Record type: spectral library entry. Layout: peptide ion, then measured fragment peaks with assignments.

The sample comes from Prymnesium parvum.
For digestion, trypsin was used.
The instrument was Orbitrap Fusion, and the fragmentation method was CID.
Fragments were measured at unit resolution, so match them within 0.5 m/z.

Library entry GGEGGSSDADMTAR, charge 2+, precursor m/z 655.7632
368.21 (rel. 100)
866.44 (rel. 96) [y8]
637.29 (rel. 92)
646.66 (rel. 87) [p-H2O++]
427.23 (rel. 72) [b6-H2O]
638.38 (rel. 59)
591.28 (rel. 56)
636.92 (rel. 54)
478.27 (rel. 49) [y4]
627.48 (rel. 47) [y13++]
646.24 (rel. 46)
583.98 (rel. 41)
953.52 (rel. 40) [y9]
593.22 (rel. 38) [y5]
351.11 (rel. 36)
637.82 (rel. 35)
1067.45 (rel. 33) [y11]
442.37 (rel. 31)
509.26 (rel. 29)
779.27 (rel. 29) [y7]
527.22 (rel. 29)
607.24 (rel. 28)
339.14 (rel. 26)
664.54 (rel. 25)
623.58 (rel. 25)
453.32 (rel. 24)
567.10 (rel. 23)
347.31 (rel. 23) [y3]
591.59 (rel. 22)
718.39 (rel. 20) [b9]
367.74 (rel. 20)
413.48 (rel. 20)
1010.39 (rel. 19) [y10]
419.18 (rel. 19)
647.16 (rel. 19)
586.33 (rel. 18)
532.07 (rel. 18) [b7]
271.12 (rel. 18)
341.14 (rel. 18)
469.17 (rel. 17)
639.06 (rel. 17)
525.17 (rel. 17)
632.54 (rel. 16)
413.10 (rel. 16)
664.20 (rel. 16) [y6]
534.02 (rel. 16)
399.13 (rel. 15)
435.75 (rel. 14)
481.28 (rel. 14)
532.80 (rel. 14)
399.47 (rel. 14)
253.04 (rel. 14)
570.37 (rel. 14)
611.18 (rel. 14)
876.34 (rel. 14)
606.02 (rel. 13)
608.23 (rel. 13)
444.82 (rel. 13)
601.69 (rel. 13)
222.03 (rel. 12)
599.57 (rel. 12)
645.65 (rel. 12)
815.44 (rel. 12)
414.01 (rel. 11)
598.43 (rel. 11)
593.68 (rel. 11)
876.76 (rel. 11)
1136.38 (rel. 11) [b13]
571.68 (rel. 11)
246.32 (rel. 11) [y2]
846.58 (rel. 10)
442.71 (rel. 10)
324.28 (rel. 10)
700.32 (rel. 10) [b9-H2O]
785.58 (rel. 10)
838.40 (rel. 10)
1135.54 (rel. 10)
848.58 (rel. 10)
393.09 (rel. 10)
595.06 (rel. 10)
958.63 (rel. 10)
857.54 (rel. 10)
964.43 (rel. 9) [b11]
268.06 (rel. 9)
597.35 (rel. 9)
619.28 (rel. 9)
443.12 (rel. 9)
635.12 (rel. 9)
329.20 (rel. 9)
624.00 (rel. 9)
577.25 (rel. 9)
245.93 (rel. 9)
438.30 (rel. 9)
609.11 (rel. 9)
925.65 (rel. 9)
613.56 (rel. 9)
1061.17 (rel. 9)
368.74 (rel. 9)
614.60 (rel. 8)
478.87 (rel. 8)
Estimated probability: 99%

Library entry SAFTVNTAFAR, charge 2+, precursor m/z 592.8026
886.51 (rel. 100)
584.27 (rel. 80) [p-H2O++]
583.80 (rel. 76)
679.37 (rel. 73) [y6]
473.27 (rel. 56)
299.26 (rel. 51)
513.82 (rel. 47) [y9++]
360.24 (rel. 47)
572.37 (rel. 37)
887.48 (rel. 36)
393.23 (rel. 34) [y3]
488.28 (rel. 33) [b5-H2O]
999.58 (rel. 31)
757.46 (rel. 30)
506.36 (rel. 29) [b5]
514.33 (rel. 28)
680.31 (rel. 27) [y6 M+1]
879.50 (rel. 23) [y8]
246.22 (rel. 22) [y2]
778.41 (rel. 21) [y7]
825.49 (rel. 21)
428.18 (rel. 19)
584.75 (rel. 17)
1000.56 (rel. 16)
464.29 (rel. 15) [y4]
407.17 (rel. 15) [b4]
695.38 (rel. 15)
500.28 (rel. 15)
792.34 (rel. 15) [b8]
355.07 (rel. 14)
643.36 (rel. 14)
306.17 (rel. 14) [b3]
613.27 (rel. 14)
565.36 (rel. 14) [y5]
880.48 (rel. 14) [y8 M+1]
758.54 (rel. 13)
186.10 (rel. 13)
1010.52 (rel. 13) [b10]
575.23 (rel. 13)
815.49 (rel. 13)
712.52 (rel. 12)
470.23 (rel. 12)
808.43 (rel. 11)
779.49 (rel. 11) [y7 M+1]
470.88 (rel. 11)
939.46 (rel. 11) [b9]
489.24 (rel. 10) [b5-H2O M+1]
573.34 (rel. 10)
826.48 (rel. 9)
261.24 (rel. 9)
500.81 (rel. 9)
712.19 (rel. 9)
507.19 (rel. 9) [b5 M+1]
361.14 (rel. 8)
175.12 (rel. 8) [y1]
816.36 (rel. 8)
940.55 (rel. 7)
505.25 (rel. 7)
300.23 (rel. 7)
809.45 (rel. 7)
984.61 (rel. 7)
370.22 (rel. 7)
774.52 (rel. 7)
856.65 (rel. 6)
922.50 (rel. 6) [b9-NH3]
713.44 (rel. 6)
716.27 (rel. 5)
487.27 (rel. 5)
282.12 (rel. 5)
721.37 (rel. 5) [b7]
1027.57 (rel. 5)
240.26 (rel. 5)
542.23 (rel. 5)
389.12 (rel. 5) [b4-H2O]
661.35 (rel. 5) [y6-H2O]
474.38 (rel. 5)
394.26 (rel. 5) [y3 M+1]
474.05 (rel. 5)
271.18 (rel. 5)
465.24 (rel. 5) [y4 M+1]
869.45 (rel. 4)
583.28 (rel. 4)
429.21 (rel. 4)
696.28 (rel. 4)
775.42 (rel. 4)
793.44 (rel. 4) [b8 M+1]
605.40 (rel. 4)
542.58 (rel. 4)
551.40 (rel. 4)
646.36 (rel. 4)
499.79 (rel. 4)
1011.29 (rel. 4)
939.86 (rel. 4)
575.60 (rel. 4)
703.42 (rel. 4) [b7-H2O]
582.16 (rel. 3)
486.32 (rel. 3)
1026.38 (rel. 3)
341.23 (rel. 3)
1026.72 (rel. 3)
Estimated probability: 99%